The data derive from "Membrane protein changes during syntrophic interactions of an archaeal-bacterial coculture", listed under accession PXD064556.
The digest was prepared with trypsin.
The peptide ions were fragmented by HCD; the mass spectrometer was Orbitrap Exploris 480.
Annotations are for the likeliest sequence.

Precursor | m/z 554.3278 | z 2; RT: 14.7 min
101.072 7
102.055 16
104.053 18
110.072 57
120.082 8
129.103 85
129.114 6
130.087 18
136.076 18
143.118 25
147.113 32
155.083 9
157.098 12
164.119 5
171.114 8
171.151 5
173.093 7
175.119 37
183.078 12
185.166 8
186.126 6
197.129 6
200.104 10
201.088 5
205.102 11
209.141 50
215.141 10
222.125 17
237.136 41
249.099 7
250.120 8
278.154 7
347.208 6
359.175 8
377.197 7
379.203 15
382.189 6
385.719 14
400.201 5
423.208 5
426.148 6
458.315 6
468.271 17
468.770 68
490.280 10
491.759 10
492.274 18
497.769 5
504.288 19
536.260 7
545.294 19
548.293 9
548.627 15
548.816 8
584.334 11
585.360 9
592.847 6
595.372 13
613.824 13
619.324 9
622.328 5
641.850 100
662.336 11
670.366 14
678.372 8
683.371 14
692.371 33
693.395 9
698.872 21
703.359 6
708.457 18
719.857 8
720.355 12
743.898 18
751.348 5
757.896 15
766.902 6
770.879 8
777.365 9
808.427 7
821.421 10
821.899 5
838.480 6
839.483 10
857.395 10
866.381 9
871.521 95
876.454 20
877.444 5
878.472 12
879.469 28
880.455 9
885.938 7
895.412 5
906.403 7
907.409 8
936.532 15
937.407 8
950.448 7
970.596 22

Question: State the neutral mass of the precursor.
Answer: 1106.641 Da, found by subtracting 1.00728 from the m/z and multiplying the difference by 2.

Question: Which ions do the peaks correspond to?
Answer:
- y1 +R, 175.12
- y4 +ALV, 458.32
- y5 +H, 595.37
- y6 +L, 708.46
- y7 +Y, 871.52
- y8 +V, 970.60
- b2 +HV, 237.14
- b3 +Y, 400.20
- b3-H2O, 382.19
- a2, 209.14
- imm(H), 110.07
- imm(R), 129.11
- imm(Y), 136.08

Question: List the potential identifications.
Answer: HVYLHALVR
Match probability: 99%
Not ruled out: nothing close
Likely interfering peptide: EAEDGDIMAR, 2+, precursor 553.75. Ions: b2 201.09, y3 377.20, y6 662.34, y7 777.37, y8 906.40